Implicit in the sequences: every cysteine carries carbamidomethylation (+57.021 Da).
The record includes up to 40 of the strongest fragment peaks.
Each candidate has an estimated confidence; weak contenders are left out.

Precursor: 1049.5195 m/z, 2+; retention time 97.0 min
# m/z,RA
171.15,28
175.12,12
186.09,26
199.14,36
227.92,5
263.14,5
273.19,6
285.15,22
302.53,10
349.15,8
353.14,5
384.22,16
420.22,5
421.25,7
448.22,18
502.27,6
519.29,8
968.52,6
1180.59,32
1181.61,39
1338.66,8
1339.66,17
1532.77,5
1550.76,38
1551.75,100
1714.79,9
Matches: {"VVGQYPDGTPDEALAYFVR with an M+1 precursor": "80%", "VVGQYPDGTPAEALAYYQR": "10%"}
Different peptides fit this precursor.
Fragment matches (top candidate):
a2 171.15
y1 175.12
b2 199.14
int VGQ 285.15
int GQY 349.15
b4 384.22
y3 421.25
int VGQY 448.22
y8 968.52
y10 1180.59
y12 1338.66
y12 isotope 1339.66
y14 1550.76
y14 isotope 1551.75

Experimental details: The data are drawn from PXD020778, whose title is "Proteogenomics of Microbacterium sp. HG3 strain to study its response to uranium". Sample species: Microbacterium sp. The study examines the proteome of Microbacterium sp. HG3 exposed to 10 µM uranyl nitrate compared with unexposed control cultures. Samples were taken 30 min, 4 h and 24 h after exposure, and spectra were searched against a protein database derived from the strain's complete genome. Recorded for this sample: strain: HG3. Protease: trypsin. Mass spectrometer used: Q Exactive HF.